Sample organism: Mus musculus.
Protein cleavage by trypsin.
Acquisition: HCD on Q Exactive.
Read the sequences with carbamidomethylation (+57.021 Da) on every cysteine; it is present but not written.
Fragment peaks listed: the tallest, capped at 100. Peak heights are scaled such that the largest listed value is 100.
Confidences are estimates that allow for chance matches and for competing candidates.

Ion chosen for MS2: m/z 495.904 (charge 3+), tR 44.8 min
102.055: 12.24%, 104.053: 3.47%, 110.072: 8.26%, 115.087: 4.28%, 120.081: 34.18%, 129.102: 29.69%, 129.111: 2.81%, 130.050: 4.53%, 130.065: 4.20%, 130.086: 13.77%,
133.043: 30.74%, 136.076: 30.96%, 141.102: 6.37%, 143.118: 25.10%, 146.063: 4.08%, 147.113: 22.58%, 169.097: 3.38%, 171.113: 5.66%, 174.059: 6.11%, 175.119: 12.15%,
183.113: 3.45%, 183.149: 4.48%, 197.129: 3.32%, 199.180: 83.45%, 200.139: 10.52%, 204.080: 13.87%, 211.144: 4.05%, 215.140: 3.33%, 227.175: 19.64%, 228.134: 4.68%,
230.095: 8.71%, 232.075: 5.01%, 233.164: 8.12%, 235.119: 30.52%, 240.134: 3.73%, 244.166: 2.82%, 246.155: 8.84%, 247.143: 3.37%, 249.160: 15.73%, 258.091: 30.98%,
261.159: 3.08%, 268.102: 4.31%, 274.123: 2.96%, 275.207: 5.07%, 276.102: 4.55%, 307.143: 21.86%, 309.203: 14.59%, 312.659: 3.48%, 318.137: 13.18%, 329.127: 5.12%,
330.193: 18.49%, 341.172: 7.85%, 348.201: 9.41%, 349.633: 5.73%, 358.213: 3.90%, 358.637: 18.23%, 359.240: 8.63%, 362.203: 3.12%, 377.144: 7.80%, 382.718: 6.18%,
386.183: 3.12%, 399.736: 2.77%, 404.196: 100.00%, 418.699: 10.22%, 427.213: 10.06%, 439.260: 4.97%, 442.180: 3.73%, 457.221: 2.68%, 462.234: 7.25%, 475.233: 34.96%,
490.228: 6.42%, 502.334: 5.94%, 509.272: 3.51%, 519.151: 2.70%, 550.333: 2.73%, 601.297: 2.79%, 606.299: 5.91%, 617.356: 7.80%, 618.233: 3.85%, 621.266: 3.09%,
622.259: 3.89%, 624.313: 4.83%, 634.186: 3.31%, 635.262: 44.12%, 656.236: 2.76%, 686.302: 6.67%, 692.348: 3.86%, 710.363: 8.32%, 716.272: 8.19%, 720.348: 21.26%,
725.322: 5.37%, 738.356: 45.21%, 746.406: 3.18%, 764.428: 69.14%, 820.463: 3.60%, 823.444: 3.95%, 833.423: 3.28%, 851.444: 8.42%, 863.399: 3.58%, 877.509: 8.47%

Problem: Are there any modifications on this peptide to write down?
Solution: No modification to report.

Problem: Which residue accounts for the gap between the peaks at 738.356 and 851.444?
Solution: The spacing comes out at 113.088. That corresponds to leucine or isoleucine (L/I), residue mass 113.084.

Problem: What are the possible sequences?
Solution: HPLFEGGLCAPCK
Match confidence: 99%

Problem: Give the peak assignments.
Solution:
102.055: immonium E
110.072: immonium H
120.081: immonium F
129.102: y1-H2O
130.086: y1-NH3
133.043: immonium C(cam)
147.113: y1
228.134: internal GGL
235.119: b2
307.143: y2
312.659: b5 2+
318.137: y5 2+
329.127: internal CAP
330.193: b3-H2O
341.172: b6 2+
348.201: b3
358.213: internal PLF
386.183: y3-H2O
404.196: y3
457.221: y4-H2O
475.233: y4
490.228: prec-NH3 3+
601.297: internal PLFEGG
606.299: b5-H2O
618.233: y5-NH3
624.313: b5
635.262: y5
710.363: a7
720.348: b7-H2O
738.356: b7
823.444: a8
833.423: b8-H2O
851.444: b8

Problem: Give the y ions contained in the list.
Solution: y1, y2, y3, y4 and y5.

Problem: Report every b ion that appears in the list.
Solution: b2, b3, b5, b6, b7 and b8.

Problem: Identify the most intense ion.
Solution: m/z 404.196 corresponds to y3, i.e. the last 3 residues (PCK), charge 1+.

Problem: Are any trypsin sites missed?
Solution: Zero missed sites.